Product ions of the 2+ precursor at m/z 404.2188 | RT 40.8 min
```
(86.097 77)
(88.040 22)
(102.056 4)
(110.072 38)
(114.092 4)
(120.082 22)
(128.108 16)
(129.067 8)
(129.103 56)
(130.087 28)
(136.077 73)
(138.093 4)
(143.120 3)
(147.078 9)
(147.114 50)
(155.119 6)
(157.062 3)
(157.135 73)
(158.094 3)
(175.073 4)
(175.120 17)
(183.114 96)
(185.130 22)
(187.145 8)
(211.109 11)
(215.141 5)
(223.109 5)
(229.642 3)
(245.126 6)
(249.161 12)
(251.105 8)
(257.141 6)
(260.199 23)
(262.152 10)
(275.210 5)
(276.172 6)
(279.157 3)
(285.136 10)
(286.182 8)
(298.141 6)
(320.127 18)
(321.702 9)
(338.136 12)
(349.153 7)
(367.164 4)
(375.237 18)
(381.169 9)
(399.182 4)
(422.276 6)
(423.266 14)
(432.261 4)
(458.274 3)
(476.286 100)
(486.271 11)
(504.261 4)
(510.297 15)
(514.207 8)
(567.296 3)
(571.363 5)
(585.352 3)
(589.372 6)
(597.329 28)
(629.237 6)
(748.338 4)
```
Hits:
#1 [Glu->pyro-Glu]-EVSSYIK (70%)
#2 anything else (30%)
Marked peaks: y1 at 147.114 | y2 at 260.199 | y3 at 423.266 | y4 at 510.297 | y5 at 597.329 | b2 at 211.109 | b3 at 298.141 | y1-H2O at 129.103 | y1-NH3 at 130.087 | b4-H2O at 367.164 | a2 at 183.114 | internal SSY-H2O at 320.127 | internal SSY at 338.136 | Imm-L/I at 86.097 | Imm-E at 102.056 | Imm-Y at 136.077

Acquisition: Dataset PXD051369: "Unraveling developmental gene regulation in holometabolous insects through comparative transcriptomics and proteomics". Material from Bombyx mori was analysed. Sample details: material: whole animal; time: egg, freshly laid (white); stage: egg. The peptides come from proteins digested with trypsin. Fragment spectra were generated by HCD and measured on Orbitrap Exploris 480.